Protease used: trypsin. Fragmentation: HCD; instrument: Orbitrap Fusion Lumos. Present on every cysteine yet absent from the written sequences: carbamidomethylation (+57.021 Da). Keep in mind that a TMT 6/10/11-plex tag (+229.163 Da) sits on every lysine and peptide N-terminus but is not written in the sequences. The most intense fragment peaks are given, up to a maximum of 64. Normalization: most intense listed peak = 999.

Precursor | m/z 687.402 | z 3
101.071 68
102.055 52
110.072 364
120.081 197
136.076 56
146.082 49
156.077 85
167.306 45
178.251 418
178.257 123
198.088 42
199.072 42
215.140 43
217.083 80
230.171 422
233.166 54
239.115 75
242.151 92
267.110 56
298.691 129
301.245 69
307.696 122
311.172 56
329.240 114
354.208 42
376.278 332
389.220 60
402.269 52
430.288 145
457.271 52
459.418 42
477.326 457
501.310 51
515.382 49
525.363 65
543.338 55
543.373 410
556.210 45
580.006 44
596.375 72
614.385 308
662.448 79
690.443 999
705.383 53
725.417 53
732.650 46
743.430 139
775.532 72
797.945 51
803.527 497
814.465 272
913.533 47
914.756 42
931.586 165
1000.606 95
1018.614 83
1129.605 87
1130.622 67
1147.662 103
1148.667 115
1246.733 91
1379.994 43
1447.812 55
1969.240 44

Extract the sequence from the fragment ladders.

Given a precursor m/z of 687.402 and a charge of 3+, the neutral mass equals 2059.184 Da.

y ladder (C-terminus first), start = water + proton (19.018):
y1 376.278: +357.260 = K(+229.16)
y2 477.326: +101.048 = T
y3 614.385: +137.059 = H
y4 743.430: +129.045 = E
y5 814.465: +71.035 = A
y6 913.533: +99.068 = V
y8 1129.605: +216.072 = a gap consistent with D + T, or E + S
Subtracting the last y ion from MH+: 930.59 = a gap, left open

b ladder (N-terminus first), start = proton (1.007):
b1 329.240: +328.233 = V with the terminal +229.16
b2 430.288: +101.048 = T
b3 543.373: +113.085 = L/I
b4 690.443: +147.070 = F
b5 803.527: +113.084 = L/I
b6 931.586: +128.059 = Q
b7 1018.614: +87.028 = S
b8 1147.662: +129.048 = E
b9 1246.733: +99.071 = V

This spectrum was matched to VTLFIQSEVAEHTK, which has a computed mass of 2059.172 Da. The steps do not tell L from I, so the letters chosen there are not shown by the ladders.

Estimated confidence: very high, 99%
Ions assigned:
ion	m/z
immonium Q	101.071
immonium E	102.055
immonium H	110.072
immonium F	120.081
internal SE-H2O	199.072
internal TL	215.140
internal SE	217.083
tag ion	230.171
internal HT	239.115
internal IQ	242.151
internal EH	267.110
y3-H2O++	298.691
a1	301.245
y3++	307.696
b1	329.240
y1	376.278
internal FIQ	389.220
b2	430.288
y6++	457.271
y2	477.326
a3	515.382
b3-H2O	525.363
b3	543.373
y3-H2O	596.375
y3	614.385
a4	662.448
b4	690.443
y4-H2O	725.417
y4	743.430
a5	775.532
b5	803.527
y5	814.465
y6	913.533
b6	931.586
b7-H2O	1000.606
b7	1018.614
y8	1129.605
b8	1147.662
b8 isotope	1148.667
b9	1246.733